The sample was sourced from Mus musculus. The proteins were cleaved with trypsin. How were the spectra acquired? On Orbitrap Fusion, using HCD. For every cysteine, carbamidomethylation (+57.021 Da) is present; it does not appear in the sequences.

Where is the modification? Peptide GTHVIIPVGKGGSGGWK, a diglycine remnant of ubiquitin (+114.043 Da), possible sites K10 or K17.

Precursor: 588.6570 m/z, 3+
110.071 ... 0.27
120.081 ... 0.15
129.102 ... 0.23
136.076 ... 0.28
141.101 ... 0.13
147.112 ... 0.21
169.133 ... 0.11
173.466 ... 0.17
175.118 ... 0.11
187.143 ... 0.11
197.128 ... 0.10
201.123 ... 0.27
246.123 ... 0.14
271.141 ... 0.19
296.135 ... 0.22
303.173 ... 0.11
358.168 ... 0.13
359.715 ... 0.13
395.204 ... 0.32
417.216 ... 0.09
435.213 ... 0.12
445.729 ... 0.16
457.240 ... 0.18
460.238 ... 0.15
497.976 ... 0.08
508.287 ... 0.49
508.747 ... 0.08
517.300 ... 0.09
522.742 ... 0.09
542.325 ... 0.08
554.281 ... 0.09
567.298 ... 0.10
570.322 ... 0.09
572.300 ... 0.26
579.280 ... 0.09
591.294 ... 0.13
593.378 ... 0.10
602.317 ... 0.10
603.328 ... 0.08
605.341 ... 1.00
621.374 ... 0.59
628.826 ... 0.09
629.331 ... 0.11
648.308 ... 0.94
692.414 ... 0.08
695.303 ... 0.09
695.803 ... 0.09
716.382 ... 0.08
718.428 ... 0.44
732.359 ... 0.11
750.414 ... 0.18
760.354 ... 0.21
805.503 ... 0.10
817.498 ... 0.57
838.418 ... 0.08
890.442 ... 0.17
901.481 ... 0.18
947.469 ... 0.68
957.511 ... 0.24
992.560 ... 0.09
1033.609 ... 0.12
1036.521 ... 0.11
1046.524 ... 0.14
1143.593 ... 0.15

The position is K10, as in GTHVIIPVGK[+114.0429]GGSGGWK. The evidence from y1 at 147.112, y6 at 591.294 and b15++ at 716.382 fits K10 and not K17.

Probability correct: 0.99
Labelled peaks: 147.112: y1, 591.294: y6, 648.308: y7, 890.442: y8, 445.729: y8++, 947.469: y9, 1046.524: y10, 1143.593: y11, 572.300: y11++, 296.135: b3, 395.204: b4, 508.287: b5, 621.374: b6, 718.428: b7, 359.715: b7++, 817.498: b8, 716.382: b15++, 129.102: y1-H2O, 593.378: a6, 169.133: internal PV-CO, 197.128: internal PV, 110.071: immonium H